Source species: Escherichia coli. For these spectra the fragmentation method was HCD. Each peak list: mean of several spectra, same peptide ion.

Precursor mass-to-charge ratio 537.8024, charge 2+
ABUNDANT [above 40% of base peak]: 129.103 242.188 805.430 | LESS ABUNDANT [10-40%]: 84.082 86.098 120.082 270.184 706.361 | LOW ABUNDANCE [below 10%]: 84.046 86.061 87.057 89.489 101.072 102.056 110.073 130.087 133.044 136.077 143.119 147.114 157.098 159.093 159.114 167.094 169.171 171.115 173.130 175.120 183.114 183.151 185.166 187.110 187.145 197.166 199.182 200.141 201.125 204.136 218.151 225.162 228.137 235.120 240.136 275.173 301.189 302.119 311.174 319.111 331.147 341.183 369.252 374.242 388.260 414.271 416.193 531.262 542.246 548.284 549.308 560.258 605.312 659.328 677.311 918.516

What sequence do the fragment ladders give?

Given a precursor m/z of 537.8024 and a charge of 2+, the neutral mass equals 1073.590 Da.

y ladder, read from the C-terminal end, beginning with water plus a proton (19.018):
y1 147.114: +128.096 = K
y2 218.151: +71.037 = A
y3 275.173: +57.022 = G
y4 388.260: +113.087 = L/I
y ion 548.284: +160.024 = a mass that would fit C + G
y ion 605.312: +57.028 = G
y ion 706.361: +101.049 = T
y ion 805.430: +99.069 = V
y ion 918.516: +113.086 = L/I
From the end of the y ladder to the whole peptide (MH+): 156.08 = a mass that would fit R, or G + V

We read the b series from the N-terminus, starting from a proton (1.007):
b ion 157.098: +156.091 = a mass that would fit R, or G + V
b ion 270.184: +113.086 = L/I
b ion 369.252: +99.068 = V

Result: (156.091 Da)LVTG(160.024 Da)LGAK, incomplete where a mass is shown. Any L could be I.

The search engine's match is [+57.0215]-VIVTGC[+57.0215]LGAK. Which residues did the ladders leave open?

156.091 Da is [+57.0215]-V, whose residues add up to 156.090.
160.024 Da is C[+57.0215], whose residues add up to 160.031.
Its calculated mass is 1073.590 Da, and the precursor gives 1073.590.

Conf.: confident, 99%
Assignments: 84.08 immonium K-NH3, 86.10 immonium L/I, 129.10 a1, 130.09 y1-NH3, 133.04 immonium C(cam), 143.12 internal LG-CO, 147.11 y1, 157.10 b1, 171.12 internal LG, 200.14 y2-H2O, 201.13 y2-NH3, 218.15 y2, 242.19 a2, 270.18 b2, 275.17 y3, 319.11 internal TGC[+57.0215], 331.15 internal GC[+57.0215]L, 369.25 b3, 388.26 y4, 531.26 y5-NH3, 548.28 y5, 605.31 y6, 706.36 y7, 805.43 y8, 918.52 y9